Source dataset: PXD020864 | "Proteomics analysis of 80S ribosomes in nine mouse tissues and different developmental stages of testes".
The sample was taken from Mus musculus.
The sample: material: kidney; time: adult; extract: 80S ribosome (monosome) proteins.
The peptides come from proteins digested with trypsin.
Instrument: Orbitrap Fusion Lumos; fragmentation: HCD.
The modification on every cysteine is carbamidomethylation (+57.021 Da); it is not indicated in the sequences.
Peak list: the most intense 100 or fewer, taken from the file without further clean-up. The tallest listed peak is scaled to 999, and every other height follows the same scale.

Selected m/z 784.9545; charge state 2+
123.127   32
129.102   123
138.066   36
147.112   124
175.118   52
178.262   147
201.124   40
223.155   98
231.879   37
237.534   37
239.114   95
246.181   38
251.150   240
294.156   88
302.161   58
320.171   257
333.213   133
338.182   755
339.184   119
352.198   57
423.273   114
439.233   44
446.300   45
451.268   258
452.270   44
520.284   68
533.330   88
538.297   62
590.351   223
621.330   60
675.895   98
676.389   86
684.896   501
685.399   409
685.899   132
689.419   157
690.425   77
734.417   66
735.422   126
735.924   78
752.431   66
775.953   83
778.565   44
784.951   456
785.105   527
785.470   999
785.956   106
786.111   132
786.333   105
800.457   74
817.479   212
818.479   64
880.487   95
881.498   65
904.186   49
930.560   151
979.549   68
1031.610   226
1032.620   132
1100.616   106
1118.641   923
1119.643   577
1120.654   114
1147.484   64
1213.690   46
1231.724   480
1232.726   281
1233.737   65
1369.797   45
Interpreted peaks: 147.112: y1 +K, 246.181: y2 +V, 333.213: y3 +S, 446.300: y4 +L, 533.330: y5 +S, 590.351: y6 +G, 689.419: y7 +V, 817.479: y8 +Q, 930.560: y9 +L, 1031.610: y10 +T, 1118.641: y11 +S, 1231.724: y12 +L, 684.896: y13^2 +H, 735.422: y14^2 +T, 201.124: b2 +VT, 338.182: b3 +H, 451.268: b4 +L, 538.297: b5 +S, 752.431: b7 +TL, 880.487: b8 +Q, 979.549: b9 +V, 129.102: y1-H2O, 800.457: y8-NH3, 675.895: y13-H2O^2, 320.171: b3-H2O, 520.284: b5-H2O, 621.330: b6-H2O, 734.417: b7-H2O, 423.273: a4, 775.953: precursor-H2O^2, 784.951: precursor^2, 223.155: internal HL-CO, 239.114: internal TH, 251.150: internal HL, 352.198: internal THL, 439.233: internal THLS, 339.184: b3+i, 452.270: b4+i, 685.399: y13^2+i, 685.899: y13^2+2i, 690.425: y7+i, 735.924: y14^2+i, 818.479: y8+i, 881.498: b8+i, 1032.620: y10+i, 1119.643: y11+i, 1120.654: y11+2i, 1232.726: y12+i, 1233.737: y12+2i
Candidates:
1. VTHLSTLQVGSLSVK: 99%
Modifications: none
Elemental formula: C69H121N19O22
Share of listed intensity explained: 76%
Species: Mus musculus
Residues whose order the peaks leave open: none